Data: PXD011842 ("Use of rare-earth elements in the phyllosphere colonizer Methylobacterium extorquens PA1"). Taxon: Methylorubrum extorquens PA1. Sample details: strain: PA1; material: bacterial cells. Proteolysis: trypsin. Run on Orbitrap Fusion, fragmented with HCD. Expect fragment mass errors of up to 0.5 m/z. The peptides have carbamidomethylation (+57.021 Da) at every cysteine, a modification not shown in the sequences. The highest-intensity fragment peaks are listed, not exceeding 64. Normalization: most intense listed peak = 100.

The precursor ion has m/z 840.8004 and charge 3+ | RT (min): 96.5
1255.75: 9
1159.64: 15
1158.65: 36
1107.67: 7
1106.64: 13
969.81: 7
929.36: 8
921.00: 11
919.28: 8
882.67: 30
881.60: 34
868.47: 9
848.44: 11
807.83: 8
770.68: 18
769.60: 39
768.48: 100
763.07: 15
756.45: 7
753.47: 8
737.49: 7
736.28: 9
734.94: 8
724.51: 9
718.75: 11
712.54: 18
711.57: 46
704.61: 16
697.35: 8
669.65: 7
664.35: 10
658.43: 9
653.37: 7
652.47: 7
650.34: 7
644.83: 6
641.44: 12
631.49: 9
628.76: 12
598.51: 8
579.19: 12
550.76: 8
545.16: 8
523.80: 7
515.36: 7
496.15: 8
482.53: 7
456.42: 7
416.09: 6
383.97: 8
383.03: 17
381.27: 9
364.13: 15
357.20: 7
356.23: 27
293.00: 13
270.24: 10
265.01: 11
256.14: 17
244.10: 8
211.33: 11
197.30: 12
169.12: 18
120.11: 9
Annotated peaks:
293.00	b(2)
356.23	y(7) 2+
364.13	b(3)
515.36	y(5)
704.61	b(13)-H2O 2+
711.57	y(7)
712.54	y(7) isotope
768.48	y(8)
769.60	y(8) isotope
881.60	y(9)
1158.65	b(10)
1159.64	b(10) isotope
1255.75	b(11)
Top hit: YEAAPDRLELPVADVLGPVVAVAR (probable)
Elemental formula: C114H186N30O34 | Calculated mass: 2519.3748 Da | Precursor mass error: +1.8 ppm | Bonds covered: 8 of 23